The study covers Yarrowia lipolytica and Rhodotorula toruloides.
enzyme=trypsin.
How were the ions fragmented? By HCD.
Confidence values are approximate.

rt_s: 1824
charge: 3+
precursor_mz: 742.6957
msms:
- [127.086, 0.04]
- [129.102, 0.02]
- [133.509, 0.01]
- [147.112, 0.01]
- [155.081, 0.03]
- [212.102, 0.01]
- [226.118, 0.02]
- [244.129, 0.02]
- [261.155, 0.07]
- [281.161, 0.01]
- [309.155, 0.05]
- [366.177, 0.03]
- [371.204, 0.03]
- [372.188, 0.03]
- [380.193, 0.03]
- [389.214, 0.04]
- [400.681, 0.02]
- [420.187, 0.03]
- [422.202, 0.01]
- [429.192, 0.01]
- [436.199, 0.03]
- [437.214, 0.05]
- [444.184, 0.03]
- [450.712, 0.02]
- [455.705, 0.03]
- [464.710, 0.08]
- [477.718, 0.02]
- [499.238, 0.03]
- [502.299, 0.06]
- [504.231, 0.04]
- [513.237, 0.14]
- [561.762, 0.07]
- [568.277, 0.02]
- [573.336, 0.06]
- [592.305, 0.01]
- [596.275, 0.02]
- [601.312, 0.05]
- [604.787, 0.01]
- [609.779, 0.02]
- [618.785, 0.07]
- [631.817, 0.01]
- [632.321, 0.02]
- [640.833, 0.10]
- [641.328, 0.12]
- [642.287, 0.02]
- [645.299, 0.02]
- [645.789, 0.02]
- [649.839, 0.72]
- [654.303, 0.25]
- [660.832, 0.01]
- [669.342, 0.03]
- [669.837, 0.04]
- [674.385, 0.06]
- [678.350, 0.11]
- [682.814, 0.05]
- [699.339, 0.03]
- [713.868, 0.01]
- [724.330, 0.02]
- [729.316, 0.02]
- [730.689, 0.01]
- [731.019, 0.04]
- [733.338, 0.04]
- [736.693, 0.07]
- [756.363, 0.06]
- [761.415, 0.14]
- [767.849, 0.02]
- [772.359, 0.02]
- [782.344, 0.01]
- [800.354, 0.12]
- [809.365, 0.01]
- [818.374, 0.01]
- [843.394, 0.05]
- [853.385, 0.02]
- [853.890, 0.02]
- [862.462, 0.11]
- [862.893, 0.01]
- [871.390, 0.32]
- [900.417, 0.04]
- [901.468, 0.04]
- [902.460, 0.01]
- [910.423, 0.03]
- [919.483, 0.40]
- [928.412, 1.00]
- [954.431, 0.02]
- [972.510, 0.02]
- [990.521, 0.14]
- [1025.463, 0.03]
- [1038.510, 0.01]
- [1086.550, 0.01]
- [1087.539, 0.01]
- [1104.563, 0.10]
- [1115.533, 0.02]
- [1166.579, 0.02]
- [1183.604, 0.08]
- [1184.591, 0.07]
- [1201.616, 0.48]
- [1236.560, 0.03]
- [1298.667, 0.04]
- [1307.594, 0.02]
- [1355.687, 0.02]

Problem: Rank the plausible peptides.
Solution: {"GDDRPTSAAGPPNAGTSTALQNK": 0.99}

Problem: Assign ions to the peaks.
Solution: 127.086 (internal GP-CO) | 129.102 (y1-H2O) | 147.112 (y1) | 155.081 (internal GP) | 212.102 (internal PN) | 226.118 (internal AGP) | 244.129 (y2-NH3) | 261.155 (y2) | 309.155 (internal PPN) | 366.177 (internal GPPN) | 371.204 (y3-H2O) | 372.188 (y3-NH3) | 380.193 (internal PPNA) | 389.214 (y3) | 400.681 (b8++) | 436.199 (b9++) | 437.214 (internal PPNAG) | 444.184 (b4) | 455.705 (b10-H2O++) | 464.710 (b10++) | 502.299 (y4) | 504.231 (b11-H2O++) | 513.237 (b11++) | 561.762 (b12++) | 573.336 (y5) | 592.305 (y12-H2O++) | 601.312 (y12++) | 609.779 (b13-H2O++) | 618.785 (b13++) | 640.833 (y13-H2O++) | 641.328 (y13-NH3++) | 642.287 (b6) | 645.299 (b14-H2O++) | 645.789 (b14-NH3++) | 649.839 (y13++) | 654.303 (b14++) | 669.342 (y14-H2O++) | 669.837 (y14-NH3++) | 674.385 (y6) | 678.350 (y14++) | 682.814 (b15++) | 713.868 (y15++) | 724.330 (b16-H2O++) | 729.316 (b7) | 733.338 (b16++) | 736.693 (precursor-H2O+++) | 761.415 (y7) | 767.849 (b17-H2O++) | 772.359 (a8) | 782.344 (b8-H2O) | 800.354 (b8) | 818.374 (b18-H2O++) | 843.394 (a9) | 853.385 (b9-H2O) | 853.890 (b19-H2O++) | 862.462 (y8) | 862.893 (b19++) | 871.390 (b9) | 900.417 (a10) | 901.468 (y9-H2O) | 902.460 (y9-NH3) | 919.483 (y9) | 928.412 (b10) | 972.510 (y10-H2O) | 990.521 (y10) | 1025.463 (b11) | 1086.550 (y11-H2O) | 1087.539 (y11-NH3) | 1104.563 (y11) | 1183.604 (y12-H2O) | 1184.591 (y12-NH3) | 1201.616 (y12) | 1236.560 (b13) | 1298.667 (y13) | 1307.594 (b14) | 1355.687 (y14)

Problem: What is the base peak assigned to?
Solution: Identity of m/z 928.412: b10 - the first 10 residues (GDDRPTSAAG), charge 1+.

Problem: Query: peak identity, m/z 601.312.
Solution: mz=601.312; ion=y12++; description=the last 12 residues (PNAGTSTALQNK), charge 2+